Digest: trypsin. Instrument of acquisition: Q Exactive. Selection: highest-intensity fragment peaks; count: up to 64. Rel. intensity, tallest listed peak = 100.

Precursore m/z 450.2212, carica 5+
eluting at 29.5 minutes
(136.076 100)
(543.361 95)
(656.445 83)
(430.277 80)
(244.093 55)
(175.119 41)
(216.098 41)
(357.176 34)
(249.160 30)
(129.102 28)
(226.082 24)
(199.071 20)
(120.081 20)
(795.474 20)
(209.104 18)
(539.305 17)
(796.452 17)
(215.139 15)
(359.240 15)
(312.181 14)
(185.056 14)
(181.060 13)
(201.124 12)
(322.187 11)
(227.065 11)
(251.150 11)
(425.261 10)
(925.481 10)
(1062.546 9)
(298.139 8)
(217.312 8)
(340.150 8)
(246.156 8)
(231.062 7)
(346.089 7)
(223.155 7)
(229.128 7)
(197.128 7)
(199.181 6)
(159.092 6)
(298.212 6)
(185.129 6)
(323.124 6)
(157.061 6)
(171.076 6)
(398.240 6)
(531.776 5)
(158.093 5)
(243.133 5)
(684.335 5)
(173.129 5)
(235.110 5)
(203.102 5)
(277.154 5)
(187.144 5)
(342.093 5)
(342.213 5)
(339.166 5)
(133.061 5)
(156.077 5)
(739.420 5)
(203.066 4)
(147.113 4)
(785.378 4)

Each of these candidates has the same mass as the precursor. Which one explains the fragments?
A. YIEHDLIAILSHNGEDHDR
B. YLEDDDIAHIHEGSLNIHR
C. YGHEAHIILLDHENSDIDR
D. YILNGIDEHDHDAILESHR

Answer: B
How many b and y ions match? 2 for A, 10 for B, 1 for C and 3 for D.

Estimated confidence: firm, 99%
Assignments:
ion	m/z
Y immonium	136.076
y1-NH3	158.093
y1	175.119
a2	249.160
b2	277.154
y2	312.181
internal IAH	322.187
internal DDD	346.089
y3	425.261
y9++	531.776
y4	539.305
y6	739.420
y7	796.452
y8	925.481
y9	1062.546